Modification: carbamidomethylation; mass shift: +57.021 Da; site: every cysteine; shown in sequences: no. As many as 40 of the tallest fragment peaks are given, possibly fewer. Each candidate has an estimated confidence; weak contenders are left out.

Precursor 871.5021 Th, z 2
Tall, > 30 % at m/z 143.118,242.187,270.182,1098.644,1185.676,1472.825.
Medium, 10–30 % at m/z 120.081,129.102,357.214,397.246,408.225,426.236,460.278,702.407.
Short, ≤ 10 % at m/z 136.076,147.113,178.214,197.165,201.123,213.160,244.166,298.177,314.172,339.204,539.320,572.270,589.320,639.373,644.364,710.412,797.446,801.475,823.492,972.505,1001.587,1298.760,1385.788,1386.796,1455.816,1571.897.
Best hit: none found

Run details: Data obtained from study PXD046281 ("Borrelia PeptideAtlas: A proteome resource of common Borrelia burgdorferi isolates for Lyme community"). The sample originates from Borreliella burgdorferi. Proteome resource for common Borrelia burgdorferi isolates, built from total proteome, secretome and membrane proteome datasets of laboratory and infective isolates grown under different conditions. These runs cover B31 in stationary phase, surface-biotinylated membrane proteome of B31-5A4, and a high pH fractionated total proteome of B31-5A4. Conditions of this sample: run type: fraction series; strain: B31-5A4; extract: total proteome, high pH reversed-phase fractionation; fraction: fraction 7.